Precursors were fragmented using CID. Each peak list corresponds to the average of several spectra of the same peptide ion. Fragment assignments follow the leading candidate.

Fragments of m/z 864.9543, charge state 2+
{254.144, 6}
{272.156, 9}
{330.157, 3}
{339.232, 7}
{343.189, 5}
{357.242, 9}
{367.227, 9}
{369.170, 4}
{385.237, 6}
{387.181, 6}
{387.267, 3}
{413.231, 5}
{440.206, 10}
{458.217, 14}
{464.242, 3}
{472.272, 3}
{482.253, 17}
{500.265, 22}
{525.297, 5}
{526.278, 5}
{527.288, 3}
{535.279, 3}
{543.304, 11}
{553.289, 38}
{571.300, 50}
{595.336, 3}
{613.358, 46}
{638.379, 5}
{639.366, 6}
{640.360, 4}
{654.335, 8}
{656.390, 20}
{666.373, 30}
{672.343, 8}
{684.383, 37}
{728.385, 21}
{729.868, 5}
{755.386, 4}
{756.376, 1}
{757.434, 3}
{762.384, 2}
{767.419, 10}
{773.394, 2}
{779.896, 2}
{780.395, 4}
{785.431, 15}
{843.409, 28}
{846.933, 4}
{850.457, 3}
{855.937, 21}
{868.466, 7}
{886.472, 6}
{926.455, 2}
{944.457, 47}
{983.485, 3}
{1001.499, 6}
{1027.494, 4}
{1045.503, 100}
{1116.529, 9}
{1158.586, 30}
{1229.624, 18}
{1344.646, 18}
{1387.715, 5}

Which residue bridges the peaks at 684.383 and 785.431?
Delta = 101.048; match: threonine (T) (residue mass 101.048).

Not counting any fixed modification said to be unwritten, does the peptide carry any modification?
No.

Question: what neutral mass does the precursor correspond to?
By the relation M = (m/z − 1.00728) × 2, M is 1727.894 Da.

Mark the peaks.
387.267 y3
613.358 y5
728.385 y6
843.409 y7
944.457 y8
1045.503 y9
1158.586 y10
1229.624 y11
1344.646 y12
779.896 y14(2+)
272.156 b3
385.237 b4
500.265 b5
571.300 b6
684.383 b7
785.431 b8
886.472 b9
1001.499 b10
1116.529 b11
1027.494 y9-H2O
254.144 b3-H2O
367.227 b4-H2O
482.253 b5-H2O
553.289 b6-H2O
666.373 b7-H2O
767.419 b8-H2O
868.466 b9-H2O
983.485 b10-H2O
357.242 a4
472.272 a5
543.304 a6
656.390 a7
757.434 a8
855.937 p-H2O(2+)
330.157 TID internal
387.181 GTID internal
413.231 IDAI internal

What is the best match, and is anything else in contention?
LGTIDAITTDDPEVIR
Confidence: firm

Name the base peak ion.
The peak at m/z 1045.503 belongs to y9, i.e. the last 9 residues (TTDDPEVIR), charge 1+.

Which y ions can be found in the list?
y3, y5, y6, y7, y8, y9, y10, y11, y12 and y14.